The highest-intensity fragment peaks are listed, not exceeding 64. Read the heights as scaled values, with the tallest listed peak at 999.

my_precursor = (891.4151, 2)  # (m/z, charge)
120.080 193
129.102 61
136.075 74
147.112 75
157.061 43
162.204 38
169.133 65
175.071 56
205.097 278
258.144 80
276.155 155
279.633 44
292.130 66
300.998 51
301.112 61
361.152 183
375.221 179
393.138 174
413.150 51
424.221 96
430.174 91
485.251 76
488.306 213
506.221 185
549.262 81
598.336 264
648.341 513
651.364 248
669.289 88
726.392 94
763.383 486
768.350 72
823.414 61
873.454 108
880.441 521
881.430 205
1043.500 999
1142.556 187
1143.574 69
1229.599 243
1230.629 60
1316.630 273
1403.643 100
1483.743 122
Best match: FGSSSSSVYGGDYLVEK (99%)
Calculated mass: 1780.8156 Da | Mass error: +0.0 ppm | Share of listed intensity explained: 60% | Backbone bonds with an ion: 14 of 16 | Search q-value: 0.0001 | Organism: Trichoplusia ni | Neutral mass: 1780.816 Da
Annotation: 147.112 y1 +K; 276.155 y2 +E; 375.221 y3 +V; 488.306 y4 +L; 651.364 y5 +Y; 823.414 y7 +GD; 880.441 y8 +G; 1043.500 y9 +Y; 1142.556 y10 +V; 1229.599 y11 +S; 1316.630 y12 +S; 1403.643 y13 +S; 205.097 b2 +FG; 292.130 b3 +S; 129.102 y1-H2O; 258.144 y2-H2O; 361.152 b4-H2O; 157.061 internal SS-H2O; 175.071 internal SS; 393.138 internal YGGD; 120.080 imm. F; 136.075 imm. Y

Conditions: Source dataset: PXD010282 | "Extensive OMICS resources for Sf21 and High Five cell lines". Organisms in this study: Spodoptera frugiperda and Trichoplusia ni. The sample: strain: High Five; material: cells; extract: tryptic peptides, high pH reversed-phase prefractionated; method: MaxQuant Andromeda peak list, HCD FTMS. The enzyme used for digestion was trypsin. Multiply charged fragments may be listed at their singly charged m/z, since the data were charge-deconvoluted.